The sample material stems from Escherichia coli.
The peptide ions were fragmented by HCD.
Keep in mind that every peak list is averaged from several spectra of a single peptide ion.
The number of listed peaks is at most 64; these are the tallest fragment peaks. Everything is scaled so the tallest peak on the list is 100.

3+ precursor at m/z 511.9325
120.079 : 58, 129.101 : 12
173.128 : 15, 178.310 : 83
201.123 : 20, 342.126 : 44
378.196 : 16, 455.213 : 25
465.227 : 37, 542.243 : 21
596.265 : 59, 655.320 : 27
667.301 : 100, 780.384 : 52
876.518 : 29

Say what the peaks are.
m/z 667.301: y7
m/z 596.265: y6
m/z 780.384: y8
m/z 342.126: internal PED
m/z 465.227: y5
m/z 655.320: b6
m/z 455.213: internal PEDI
m/z 542.243: b5
m/z 201.123: b2
m/z 378.196: y4
m/z 173.128: a2
m/z 129.101: y1-H2O

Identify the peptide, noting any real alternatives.
1) ISPEDIVIAMSSGSK, 0.99

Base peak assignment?
m/z 667.301, ion y7, the last 7 residues (AMSSGSK), charge 1+.

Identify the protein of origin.
Type I restriction enzyme EcoKI specificity subunit (hsdS, P05719), residues 73 to 87.

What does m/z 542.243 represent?
The signal at m/z 542.243 corresponds to b5, namely the first 5 residues (ISPED), charge 1+.

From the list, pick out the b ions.
b2, b5 and b6.